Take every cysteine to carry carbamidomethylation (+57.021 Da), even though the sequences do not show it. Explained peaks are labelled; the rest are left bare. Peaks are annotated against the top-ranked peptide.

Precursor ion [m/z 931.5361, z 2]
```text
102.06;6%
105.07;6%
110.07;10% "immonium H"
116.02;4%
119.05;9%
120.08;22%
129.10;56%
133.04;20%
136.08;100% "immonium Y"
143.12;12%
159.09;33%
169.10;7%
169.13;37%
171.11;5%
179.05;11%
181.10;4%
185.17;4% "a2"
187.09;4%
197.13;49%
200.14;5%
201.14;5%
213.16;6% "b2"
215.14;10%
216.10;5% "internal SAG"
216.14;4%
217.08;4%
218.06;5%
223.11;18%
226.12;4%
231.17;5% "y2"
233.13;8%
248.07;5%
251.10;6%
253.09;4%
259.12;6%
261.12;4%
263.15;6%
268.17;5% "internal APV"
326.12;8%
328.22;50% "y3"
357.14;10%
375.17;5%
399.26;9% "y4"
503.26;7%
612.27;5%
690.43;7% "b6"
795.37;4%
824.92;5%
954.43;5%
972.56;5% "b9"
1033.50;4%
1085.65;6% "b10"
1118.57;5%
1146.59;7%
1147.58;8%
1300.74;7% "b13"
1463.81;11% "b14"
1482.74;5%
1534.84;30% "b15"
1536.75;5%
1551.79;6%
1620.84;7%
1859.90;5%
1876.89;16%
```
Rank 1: VIILNHPGQISAGYAPVL
Certainty: 0.90
Lower-ranked matches: none
Elemental formula: C87H140N22O23
Calculated mass: 1861.0462 Da
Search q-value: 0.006
Source protein: Elongation factor 1-alpha 1 (Eef1a1, P10126)
Position in protein: 344-361
Measured neutral mass: 1861.058 Da
Order not shown by the fragments: V1-I2, I3-H6, P7-Q9, S11-G13, V17-L18

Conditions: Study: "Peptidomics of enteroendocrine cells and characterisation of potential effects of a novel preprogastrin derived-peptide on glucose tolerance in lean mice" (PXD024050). The specimen is from Mus musculus. The analysis was done without digesting the sample with a protease. The peptides were measured on Q Exactive.